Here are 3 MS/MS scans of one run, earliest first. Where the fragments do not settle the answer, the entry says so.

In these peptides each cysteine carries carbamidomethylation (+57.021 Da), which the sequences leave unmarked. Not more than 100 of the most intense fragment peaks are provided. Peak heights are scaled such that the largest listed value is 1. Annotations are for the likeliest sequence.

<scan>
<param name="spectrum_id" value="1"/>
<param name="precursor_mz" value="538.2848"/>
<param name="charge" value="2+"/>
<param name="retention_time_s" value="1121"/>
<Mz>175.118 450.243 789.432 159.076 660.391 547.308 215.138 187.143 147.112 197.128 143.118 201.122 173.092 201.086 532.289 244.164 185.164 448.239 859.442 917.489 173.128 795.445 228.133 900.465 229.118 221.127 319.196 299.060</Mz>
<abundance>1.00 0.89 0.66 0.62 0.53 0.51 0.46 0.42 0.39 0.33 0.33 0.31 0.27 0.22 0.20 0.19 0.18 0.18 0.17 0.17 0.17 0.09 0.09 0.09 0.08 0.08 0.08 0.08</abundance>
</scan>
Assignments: 147.112 (y1), 159.076 (b2), 173.092 (TA internal), 201.122 (y2-NH3), 229.118 (VE internal), 319.196 (y3), 448.239 (y4), 450.243 (y8-H2O++), 547.308 (y5), 660.391 (y6), 789.432 (y7), 900.465 (y8-NH3), 917.489 (y8)
Top candidate: SAQEIVETAK, firm
Error: -0.6 ppm | Intensity explained: 54% | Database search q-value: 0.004 | Stretches of unproven order: S1-A2, T8-A9

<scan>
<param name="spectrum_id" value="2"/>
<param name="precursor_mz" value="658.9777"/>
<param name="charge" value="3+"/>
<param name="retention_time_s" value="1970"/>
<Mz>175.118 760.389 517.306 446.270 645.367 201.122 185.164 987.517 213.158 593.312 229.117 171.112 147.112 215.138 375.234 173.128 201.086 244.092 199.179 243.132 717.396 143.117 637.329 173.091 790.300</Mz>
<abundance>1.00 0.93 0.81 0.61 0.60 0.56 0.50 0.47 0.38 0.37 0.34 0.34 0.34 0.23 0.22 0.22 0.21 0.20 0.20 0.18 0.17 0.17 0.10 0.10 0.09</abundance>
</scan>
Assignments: 173.091 (a2), 173.128 (SL-CO internal), 175.118 (y1), 201.086 (b2), 201.122 (SL internal), 215.138 (EI-CO internal), 243.132 (EI internal), 244.092 (EN internal), 375.234 (y3), 446.270 (y4), 517.306 (y5), 645.367 (y6), 760.389 (y7)
Top candidate: AENEIAGAPTGGM[Oxidation]DQAASLR, good
Error: +0.0 ppm | Intensity explained: 63% | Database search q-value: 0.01 | Stretches of unproven order: A1-E2, N3-M13, S18-L19

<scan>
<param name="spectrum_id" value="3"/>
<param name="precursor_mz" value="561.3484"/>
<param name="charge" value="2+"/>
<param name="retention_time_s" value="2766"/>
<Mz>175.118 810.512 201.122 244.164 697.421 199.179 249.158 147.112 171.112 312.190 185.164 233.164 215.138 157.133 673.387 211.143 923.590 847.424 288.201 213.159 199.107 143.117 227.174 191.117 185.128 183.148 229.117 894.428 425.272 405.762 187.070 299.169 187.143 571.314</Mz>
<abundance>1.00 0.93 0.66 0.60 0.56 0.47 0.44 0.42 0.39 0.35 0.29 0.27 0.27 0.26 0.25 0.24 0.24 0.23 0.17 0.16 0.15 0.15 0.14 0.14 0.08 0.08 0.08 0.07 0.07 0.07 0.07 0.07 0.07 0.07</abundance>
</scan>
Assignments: 147.112 (y1), 171.112 (a2), 183.148 (PL-CO internal), 199.107 (b2), 199.179 (LI-CO internal), 201.122 (IS internal), 211.143 (PL internal), 227.174 (LI internal), 244.164 (y2), 249.158 (y5++), 312.190 (b3), 405.762 (y8++), 425.272 (b4), 697.421 (y7), 810.512 (y8), 923.590 (y9)
Top candidate: TPLIISGPVPK, fair

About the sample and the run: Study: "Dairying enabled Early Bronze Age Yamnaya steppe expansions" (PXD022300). Protease used: trypsin. Instrument for these spectra: Q Exactive HF.